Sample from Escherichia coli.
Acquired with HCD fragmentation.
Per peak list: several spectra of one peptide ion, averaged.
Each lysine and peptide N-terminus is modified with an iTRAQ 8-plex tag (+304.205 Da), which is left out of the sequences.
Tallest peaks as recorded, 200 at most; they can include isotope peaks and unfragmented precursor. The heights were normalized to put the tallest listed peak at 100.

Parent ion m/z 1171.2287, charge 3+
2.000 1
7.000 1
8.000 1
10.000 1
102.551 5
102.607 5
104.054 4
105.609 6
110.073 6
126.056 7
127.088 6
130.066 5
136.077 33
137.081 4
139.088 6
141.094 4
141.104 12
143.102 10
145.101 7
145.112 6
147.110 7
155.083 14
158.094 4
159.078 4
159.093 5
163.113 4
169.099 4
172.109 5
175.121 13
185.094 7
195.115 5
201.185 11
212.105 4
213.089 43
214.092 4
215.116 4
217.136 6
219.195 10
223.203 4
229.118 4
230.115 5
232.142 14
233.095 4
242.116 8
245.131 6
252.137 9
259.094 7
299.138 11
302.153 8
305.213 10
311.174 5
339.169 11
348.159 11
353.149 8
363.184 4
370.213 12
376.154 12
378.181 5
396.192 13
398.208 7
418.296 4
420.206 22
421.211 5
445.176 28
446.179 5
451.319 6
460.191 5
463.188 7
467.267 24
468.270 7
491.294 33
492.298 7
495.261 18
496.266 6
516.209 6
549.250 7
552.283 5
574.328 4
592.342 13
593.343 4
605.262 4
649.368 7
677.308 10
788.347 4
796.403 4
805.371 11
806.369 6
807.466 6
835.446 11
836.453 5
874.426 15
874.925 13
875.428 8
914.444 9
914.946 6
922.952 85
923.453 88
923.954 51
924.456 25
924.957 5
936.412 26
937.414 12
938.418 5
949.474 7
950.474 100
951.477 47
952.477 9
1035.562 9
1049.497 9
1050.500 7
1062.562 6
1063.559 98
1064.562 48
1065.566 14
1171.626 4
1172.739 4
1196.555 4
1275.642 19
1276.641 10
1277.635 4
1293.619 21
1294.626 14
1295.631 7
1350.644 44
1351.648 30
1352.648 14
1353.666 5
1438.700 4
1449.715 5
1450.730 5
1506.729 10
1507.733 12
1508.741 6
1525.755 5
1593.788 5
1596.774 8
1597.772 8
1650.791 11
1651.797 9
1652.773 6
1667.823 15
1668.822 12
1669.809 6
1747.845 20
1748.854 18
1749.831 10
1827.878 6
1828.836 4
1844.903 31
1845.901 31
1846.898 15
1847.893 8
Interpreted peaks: 950.474 b(5) | 1063.559 b(6) | 923.453 y(18)^2+ M+1 | 922.952 y(18)^2+ | 923.954 y(18)^2+ M+2 | 1064.562 b(6) M+1 | 951.477 b(5) M+1 | 1350.644 y(12) | 213.089 int. PD | 491.294 b(1) | 136.077 imm. Y | 1844.903 y(18) | 1845.901 y(18) M+1 | 1351.648 y(12) M+1 | 936.412 y(8) | 924.456 y(18)^2+ M+3 | 420.206 y(4) | 1293.619 y(11) | 1747.845 y(17) | 1275.642 b(8) | 495.261 int. PPGSGV | 1748.854 y(17) M+1 | 1846.898 y(18) M+2 | 1667.823 b(12) | 874.426 y(17)^2+ | 155.083 int. PG | 1294.626 y(11) M+1 | 1065.566 b(6) M+2 | 1352.648 y(12) M+2 | 232.142 y(2) | 592.342 b(2) | 175.121 y(1) | 396.192 int. PPGSG | 874.925 y(17)^2+ M+1 | 937.414 y(8) M+1 | 376.154 int. PDY | 1507.733 b(10)-18 | 1668.822 b(12) M+1 | 141.104 int. AP-28 | 339.169 int. PPGS | 299.138 int. PGSG | 1650.791 y(16) | 805.371 y(7) | 835.446 b(4) | 1276.641 b(8) M+1 | 677.308 y(6) | 1506.729 y(14) | 1749.831 y(17) M+2 | 305.213 intact tag | 1049.497 y(9) | 952.477 b(5) M+2 | 252.137 int. PPG | 1651.797 y(16) M+1 | 914.444 y(18)-17^2+ | 1035.562 a(6) | 242.116 int. PGS | 1596.774 b(11) | 1597.772 b(11) M+1 | 875.428 y(17)^2+ M+2 | 302.153 int. GPF | 1847.893 y(18) M+3 | 1295.631 y(11) M+2 | 949.474 y(19)-18^2+ | 549.250 y(5) | 398.208 int. PGSGV | 1050.500 y(9) M+1 | 649.368 b(3) | 463.188 int. PDYS | 185.094 int. PD-28 | 492.298 b(1) M+1 | 1669.809 b(12) M+2 | 914.946 y(18)-17^2+ M+1 | 1827.878 y(18)-17 | 1652.773 y(16) M+2 | 127.088 int. PG-28 | 245.131 int. PF | 217.136 int. PF-28 | 1508.741 b(10)-18 M+1 | 496.266 int. PPGSGV M+1 | 806.369 y(7) M+1 | 230.115 int. SAA | 446.179 int. QEGM | 311.174 int. GVGP | 1449.715 y(13) | 1450.730 y(13) M+1 | 938.418 y(8) M+2 | 836.453 b(4) M+1 | 1525.755 b(10) | 195.115 int. PP | 460.191 y(8)-17^2+ | 421.211 y(4) M+1 | 1353.666 y(12) M+3 | 159.093 imm. W | 1277.635 b(8) M+2 | 1438.700 b(9) | 169.099 int. AP | 363.184 y(3) | 229.118 int. DI | 215.116 y(2)-17 | 1196.555 y(10) | 212.105 int. SAA-18 | 159.078 int. TG | 104.054 imm. M | 214.092 int. PD M+1 | 137.081 imm. Y M+1 | 158.094 y(1)-17 | 574.328 b(2)-18 | 605.262 int. PDYSAA | 593.343 b(2) M+1 | 788.347 y(7)-17
Peptide candidates:
  WTGWDIPDYSAAPPGSGVGPFIMQQEGMGR, 99%
Bond coverage: 27 of 29; Protein: Formate dehydrogenase-O major subunit (fdoG, P32176); Location: 806-835; Protein's organism: Escherichia coli; Order not fixed by the main ion series: P7-D8, G15-S16